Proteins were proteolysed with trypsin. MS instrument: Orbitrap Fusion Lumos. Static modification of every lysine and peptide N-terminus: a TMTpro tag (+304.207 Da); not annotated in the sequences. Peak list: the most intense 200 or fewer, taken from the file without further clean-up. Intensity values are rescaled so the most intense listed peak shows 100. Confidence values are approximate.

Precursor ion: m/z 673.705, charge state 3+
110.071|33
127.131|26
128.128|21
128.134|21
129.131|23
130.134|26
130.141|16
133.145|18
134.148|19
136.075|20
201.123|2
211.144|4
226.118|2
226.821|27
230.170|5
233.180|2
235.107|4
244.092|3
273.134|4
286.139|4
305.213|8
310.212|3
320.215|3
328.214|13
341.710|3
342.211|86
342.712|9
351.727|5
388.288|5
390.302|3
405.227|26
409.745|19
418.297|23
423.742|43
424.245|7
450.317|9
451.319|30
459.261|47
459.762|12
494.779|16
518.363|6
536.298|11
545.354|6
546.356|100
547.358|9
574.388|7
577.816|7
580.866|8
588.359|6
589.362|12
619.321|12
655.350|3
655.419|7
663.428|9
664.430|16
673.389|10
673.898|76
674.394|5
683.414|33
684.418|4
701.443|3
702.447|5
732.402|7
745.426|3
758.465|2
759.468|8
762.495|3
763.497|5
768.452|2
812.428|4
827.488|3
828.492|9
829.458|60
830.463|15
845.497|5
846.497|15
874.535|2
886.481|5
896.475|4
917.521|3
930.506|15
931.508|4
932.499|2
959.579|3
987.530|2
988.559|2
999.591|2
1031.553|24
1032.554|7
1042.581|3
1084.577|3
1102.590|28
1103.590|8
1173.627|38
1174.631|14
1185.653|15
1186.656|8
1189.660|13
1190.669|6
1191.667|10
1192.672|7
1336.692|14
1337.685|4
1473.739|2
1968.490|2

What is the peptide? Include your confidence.
LQHYAATTPIVDMVR
Certainty: 0.99

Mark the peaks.
ion	m/z
imm H	110.071
tag reporter	127.131
tag reporter	128.128
tag reporter	128.134
tag reporter	129.131
tag reporter	130.134
tag reporter	130.141
tag reporter	133.145
tag reporter	134.148
imm Y	136.075
PI internal	211.144
YA internal	235.107
whole tag	305.213
PIV internal	310.212
b3++	342.211
b3++ iso1	342.712
a1	390.302
y3	405.227
b1	418.297
b4++	423.742
b4++ iso1	424.245
b5++	459.261
b5++ iso1	459.762
b6++	494.779
a2	518.363
b7-H2O++	536.298
b2	546.356
b2 iso1	547.358
y5	619.321
PIVDMV internal	655.350
a3	655.419
b3	683.414
b3 iso1	684.418
y6	732.402
y7-NH3	812.428
y7	829.458
y7 iso1	830.463
b5	917.521
y8	930.506
y8 iso1	931.508
b6	988.559
y9	1031.553
y9 iso1	1032.554
y10-H2O	1084.577
y10	1102.590
y10 iso1	1103.590
y11	1173.627
y11 iso1	1174.631
y12	1336.692
y12 iso1	1337.685
y13	1473.739

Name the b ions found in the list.
b1, b2, b3, b4, b5 and b6.

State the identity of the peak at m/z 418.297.
The ion at m/z 418.297 is b1, corresponding to the first residue (L), charge 1+.

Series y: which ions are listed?
y3, y5, y6, y7, y8, y9, y10, y11, y12 and y13.